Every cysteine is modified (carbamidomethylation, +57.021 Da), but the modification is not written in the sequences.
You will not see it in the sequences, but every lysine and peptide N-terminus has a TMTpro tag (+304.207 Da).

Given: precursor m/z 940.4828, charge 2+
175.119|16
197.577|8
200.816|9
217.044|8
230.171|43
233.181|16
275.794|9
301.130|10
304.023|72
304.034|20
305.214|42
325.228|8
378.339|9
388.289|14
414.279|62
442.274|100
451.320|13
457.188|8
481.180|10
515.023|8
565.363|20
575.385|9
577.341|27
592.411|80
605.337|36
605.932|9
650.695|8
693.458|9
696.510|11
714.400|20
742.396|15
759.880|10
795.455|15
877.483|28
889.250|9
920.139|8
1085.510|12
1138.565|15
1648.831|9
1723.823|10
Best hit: HYHGGNDTENK
Est. probability: 99%
Molecular formula: C68[13C]14H124N20[15N]4O26; Error: +2.2 ppm; Matched intensity: 45%; Cleavages seen: 6 of 10; Protein match: Kynureninase (Kynu, P70712)
Marked peaks: y1 (451.32); y2 (565.36); y4 (795.46); y8 (1138.57); b1 (442.27); b2 (605.34); b3 (742.40); b7 (1085.51); a1 (414.28); a2 (577.34); a3 (714.40); tag ion (305.21)

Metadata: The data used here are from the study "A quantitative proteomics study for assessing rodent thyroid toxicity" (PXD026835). The sample was obtained from Rattus norvegicus. Conditions of this sample: strain: Wistar (RjHan:WI), male; material: liver; fraction: 1. Proteolytic enzyme: trypsin. Tandem mass spectra were obtained on Q Exactive HF by means of HCD fragmentation.